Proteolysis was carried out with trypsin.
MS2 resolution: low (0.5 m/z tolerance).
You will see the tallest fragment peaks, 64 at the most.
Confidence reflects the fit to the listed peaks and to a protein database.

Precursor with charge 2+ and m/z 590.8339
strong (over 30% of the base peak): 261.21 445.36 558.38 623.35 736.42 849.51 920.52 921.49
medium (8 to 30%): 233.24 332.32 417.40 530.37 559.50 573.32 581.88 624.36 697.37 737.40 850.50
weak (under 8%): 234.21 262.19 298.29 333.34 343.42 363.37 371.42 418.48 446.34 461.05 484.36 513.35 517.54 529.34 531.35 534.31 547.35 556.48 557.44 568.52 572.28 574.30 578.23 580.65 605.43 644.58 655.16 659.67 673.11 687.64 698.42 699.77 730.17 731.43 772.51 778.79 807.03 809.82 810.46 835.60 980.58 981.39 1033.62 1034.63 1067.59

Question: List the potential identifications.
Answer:
* FLALIPYTDK: high

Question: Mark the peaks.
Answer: 262.19 -> y2 | 363.37 -> y3 | 623.35 -> y5 | 736.42 -> y6 | 849.51 -> y7 | 920.52 -> y8 | 261.21 -> b2 | 332.32 -> b3 | 445.36 -> b4 | 558.38 -> b5 | 1034.63 -> b9 | 233.24 -> a2 | 417.40 -> a4 | 530.37 -> a5 | 581.88 -> parent-H2O^2 | 446.34 -> b4 M+1 | 559.50 -> b5 M+1 | 624.36 -> y5 M+1 | 737.40 -> y6 M+1 | 850.50 -> y7 M+1 | 921.49 -> y8 M+1

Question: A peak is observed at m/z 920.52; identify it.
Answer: m/z 920.52 represents y8, namely the last 8 residues (ALIPYTDK), charge 1+.